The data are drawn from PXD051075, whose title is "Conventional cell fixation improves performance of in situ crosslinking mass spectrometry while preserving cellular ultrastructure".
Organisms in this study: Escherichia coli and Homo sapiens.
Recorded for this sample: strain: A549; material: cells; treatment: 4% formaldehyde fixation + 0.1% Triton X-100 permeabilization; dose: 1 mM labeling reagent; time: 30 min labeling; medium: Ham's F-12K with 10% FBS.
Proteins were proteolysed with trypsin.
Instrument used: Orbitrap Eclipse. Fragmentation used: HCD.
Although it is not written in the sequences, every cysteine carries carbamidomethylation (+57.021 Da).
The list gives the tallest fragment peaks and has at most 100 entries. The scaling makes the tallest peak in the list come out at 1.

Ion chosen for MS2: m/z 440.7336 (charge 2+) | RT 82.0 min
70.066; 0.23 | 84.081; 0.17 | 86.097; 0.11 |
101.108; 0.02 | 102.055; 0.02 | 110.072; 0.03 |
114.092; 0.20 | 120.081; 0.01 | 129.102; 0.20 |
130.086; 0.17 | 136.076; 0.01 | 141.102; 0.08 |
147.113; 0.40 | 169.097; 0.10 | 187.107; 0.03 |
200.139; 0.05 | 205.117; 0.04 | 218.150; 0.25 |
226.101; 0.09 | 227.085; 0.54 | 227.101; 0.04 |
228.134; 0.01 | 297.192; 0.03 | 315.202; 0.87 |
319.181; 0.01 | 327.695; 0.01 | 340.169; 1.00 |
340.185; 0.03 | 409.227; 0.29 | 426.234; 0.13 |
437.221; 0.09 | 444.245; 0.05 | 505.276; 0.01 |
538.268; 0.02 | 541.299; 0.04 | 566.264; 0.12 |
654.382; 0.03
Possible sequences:
1) LSFSPMAK | 0.50
2) LSFSMPAK | 0.05
3) other | 0.45
Neutral mass: 879.453 Da
Peak identities (top candidate): imm P (70.066), imm K-NH3 (84.081), imm L/I (86.097), imm K (101.108), imm F (120.081), y1-H2O (129.102), y1-NH3 (130.086), y1 (147.113), y2-H2O (200.139), y2 (218.150)